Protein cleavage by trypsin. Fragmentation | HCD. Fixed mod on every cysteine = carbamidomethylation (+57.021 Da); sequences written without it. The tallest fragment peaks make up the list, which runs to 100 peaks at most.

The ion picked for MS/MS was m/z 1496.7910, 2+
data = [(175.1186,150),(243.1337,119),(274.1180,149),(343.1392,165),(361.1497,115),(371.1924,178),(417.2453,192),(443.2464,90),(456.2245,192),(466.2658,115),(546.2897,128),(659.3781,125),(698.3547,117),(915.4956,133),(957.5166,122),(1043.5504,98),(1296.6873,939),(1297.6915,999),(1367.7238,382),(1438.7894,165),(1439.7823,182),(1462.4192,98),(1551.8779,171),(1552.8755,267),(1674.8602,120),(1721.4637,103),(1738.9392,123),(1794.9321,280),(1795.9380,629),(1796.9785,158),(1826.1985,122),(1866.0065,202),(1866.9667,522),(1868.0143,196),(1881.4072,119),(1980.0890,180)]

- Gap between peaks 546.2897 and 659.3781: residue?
  Difference 113.0884, in line with leucine or isoleucine (L/I) (residue mass 113.0841).

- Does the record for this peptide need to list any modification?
  No, none to report.

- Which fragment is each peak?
  175.1186 → y1
243.1337 → int LE
274.1180 → b2
343.1392 → b3-H2O
361.1497 → b3
371.1924 → int LEQ
417.2453 → y3
456.2245 → b4-H2O
546.2897 → y4
659.3781 → y5
698.3547 → b6-H2O
915.4956 → y7
957.5166 → b8
1043.5504 → y8
1296.6873 → y11
1297.6915 → y11 isotope
1367.7238 → y12
1438.7894 → y13
1439.7823 → y13 isotope
1551.8779 → y14
1552.8755 → y14 isotope
1794.9321 → y17
1866.0065 → y18

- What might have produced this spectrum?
  SWSLLEQLGLAGADLAAPGVQQQLELER
ID confidence: secure

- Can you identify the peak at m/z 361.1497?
  m/z 361.1497 corresponds to b3, i.e. the first 3 residues (SWS), charge 1+.